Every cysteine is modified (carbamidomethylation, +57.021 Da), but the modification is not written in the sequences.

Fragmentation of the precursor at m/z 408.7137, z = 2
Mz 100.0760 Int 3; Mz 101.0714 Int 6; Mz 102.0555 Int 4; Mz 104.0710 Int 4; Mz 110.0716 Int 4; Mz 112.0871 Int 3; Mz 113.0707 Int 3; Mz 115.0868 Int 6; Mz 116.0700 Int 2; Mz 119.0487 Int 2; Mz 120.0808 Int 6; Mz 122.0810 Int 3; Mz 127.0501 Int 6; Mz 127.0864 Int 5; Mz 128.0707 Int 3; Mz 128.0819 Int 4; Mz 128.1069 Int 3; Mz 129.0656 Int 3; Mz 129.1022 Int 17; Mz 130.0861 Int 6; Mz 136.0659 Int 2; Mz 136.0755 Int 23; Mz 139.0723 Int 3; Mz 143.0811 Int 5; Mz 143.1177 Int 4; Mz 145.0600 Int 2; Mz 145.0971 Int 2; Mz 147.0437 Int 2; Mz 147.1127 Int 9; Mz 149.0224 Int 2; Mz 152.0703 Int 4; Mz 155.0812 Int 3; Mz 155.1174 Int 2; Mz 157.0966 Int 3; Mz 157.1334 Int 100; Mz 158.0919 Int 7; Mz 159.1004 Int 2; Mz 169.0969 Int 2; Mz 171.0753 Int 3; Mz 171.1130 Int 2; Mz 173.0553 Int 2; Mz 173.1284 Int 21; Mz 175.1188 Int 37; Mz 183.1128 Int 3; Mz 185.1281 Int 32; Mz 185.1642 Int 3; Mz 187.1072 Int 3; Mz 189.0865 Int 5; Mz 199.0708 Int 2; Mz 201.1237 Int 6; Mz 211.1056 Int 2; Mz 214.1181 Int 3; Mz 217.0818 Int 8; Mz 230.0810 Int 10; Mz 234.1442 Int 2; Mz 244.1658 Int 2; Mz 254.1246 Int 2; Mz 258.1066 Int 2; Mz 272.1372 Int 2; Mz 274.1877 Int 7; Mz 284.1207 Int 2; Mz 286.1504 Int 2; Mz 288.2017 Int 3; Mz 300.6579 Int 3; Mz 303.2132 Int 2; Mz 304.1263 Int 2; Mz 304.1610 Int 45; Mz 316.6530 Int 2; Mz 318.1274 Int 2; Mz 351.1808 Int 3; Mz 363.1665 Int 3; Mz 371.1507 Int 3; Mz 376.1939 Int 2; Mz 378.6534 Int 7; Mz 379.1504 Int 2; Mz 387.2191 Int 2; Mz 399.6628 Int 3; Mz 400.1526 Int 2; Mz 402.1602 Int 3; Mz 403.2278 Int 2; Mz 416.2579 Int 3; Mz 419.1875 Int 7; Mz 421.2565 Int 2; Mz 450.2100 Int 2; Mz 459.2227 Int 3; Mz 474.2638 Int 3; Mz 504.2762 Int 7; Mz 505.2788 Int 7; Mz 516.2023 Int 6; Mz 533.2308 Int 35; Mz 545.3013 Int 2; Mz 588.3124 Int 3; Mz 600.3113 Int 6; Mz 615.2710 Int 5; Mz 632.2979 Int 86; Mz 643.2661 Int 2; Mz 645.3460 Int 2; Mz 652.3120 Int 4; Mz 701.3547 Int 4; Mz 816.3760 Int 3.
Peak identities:
175.1188 → y1
304.1610 → y2
419.1875 → y3
533.2308 → y4
632.2979 → y5
316.6530 → y5^2+
185.1281 → b2
158.0919 → y1-17
286.1504 → y2-18
402.1602 → y3-17
516.2023 → y4-17
615.2710 → y5-17
157.1334 → a2
214.1181 → int VN
102.0555 → imm E
112.0871 → imm R-17
Hits: {"AIVNDER": "very high, 98%"}
Modified residues: none | Monoisotopic mass: 815.4137 Da | Mass error: -1.1 ppm | Cleavages seen: 5 of 6 | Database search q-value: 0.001 | Source protein: starch synthase (AXG93_4085s1320, A0A176WHZ6) | Location: 414-420 | Taxon: Marchantia polymorpha

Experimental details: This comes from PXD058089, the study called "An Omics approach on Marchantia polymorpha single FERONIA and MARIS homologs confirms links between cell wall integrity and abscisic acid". This one is from Marchantia polymorpha. Conditions of this sample: run type: fraction series; material: thallus with rhizoids; pooled conditions: Tak-1, Tak-2, Mpfer-1, Mpmri-1; extract: strong cation exchange fractionation; fraction: SCX fraction 6. Enzyme: trypsin. The spectra come from Q Exactive Plus, and fragmentation was by HCD.